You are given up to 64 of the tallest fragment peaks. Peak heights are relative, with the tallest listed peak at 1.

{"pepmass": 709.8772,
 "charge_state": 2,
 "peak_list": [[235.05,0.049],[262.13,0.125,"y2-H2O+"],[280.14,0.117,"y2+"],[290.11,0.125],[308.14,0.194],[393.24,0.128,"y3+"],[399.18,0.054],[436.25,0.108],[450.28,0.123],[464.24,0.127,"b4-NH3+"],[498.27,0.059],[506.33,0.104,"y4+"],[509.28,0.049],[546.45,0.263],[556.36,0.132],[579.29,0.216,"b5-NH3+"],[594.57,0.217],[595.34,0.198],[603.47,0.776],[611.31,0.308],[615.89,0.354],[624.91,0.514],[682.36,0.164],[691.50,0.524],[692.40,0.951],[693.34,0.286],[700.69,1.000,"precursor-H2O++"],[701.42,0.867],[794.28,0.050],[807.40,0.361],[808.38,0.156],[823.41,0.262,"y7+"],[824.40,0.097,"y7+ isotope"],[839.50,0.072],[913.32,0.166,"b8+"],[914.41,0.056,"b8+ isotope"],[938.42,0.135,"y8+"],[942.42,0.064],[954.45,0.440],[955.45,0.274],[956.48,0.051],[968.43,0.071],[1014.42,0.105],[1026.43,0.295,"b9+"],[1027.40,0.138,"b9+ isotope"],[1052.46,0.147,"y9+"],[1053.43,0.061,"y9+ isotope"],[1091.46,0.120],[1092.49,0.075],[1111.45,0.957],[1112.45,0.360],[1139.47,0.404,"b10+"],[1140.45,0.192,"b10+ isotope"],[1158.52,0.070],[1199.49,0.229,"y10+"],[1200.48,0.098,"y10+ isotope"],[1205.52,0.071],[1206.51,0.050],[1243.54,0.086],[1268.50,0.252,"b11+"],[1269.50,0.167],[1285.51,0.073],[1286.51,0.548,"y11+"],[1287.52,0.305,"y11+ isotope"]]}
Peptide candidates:
1) K[+4.0251]SFNDDAMLIEK[+4.0251] - 99%
Modified residues: a SILAC label on K1 and a SILAC label on K12
Monoisotopic mass: 1417.7363 Da
Precursor error: +2.5 ppm
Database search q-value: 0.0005
Species: Homo sapiens
Neutral mass: 1417.740 Da
Residues the ladder does not order: D6-M8

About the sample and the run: Sample: Homo sapiens. Recorded for this sample: strain: 293T; material: cell lysate; extract: streptavidin affinity purification. The protease here was trypsin. The instrument was LTQ Orbitrap Velos. Fragment tolerance: 0.5 m/z.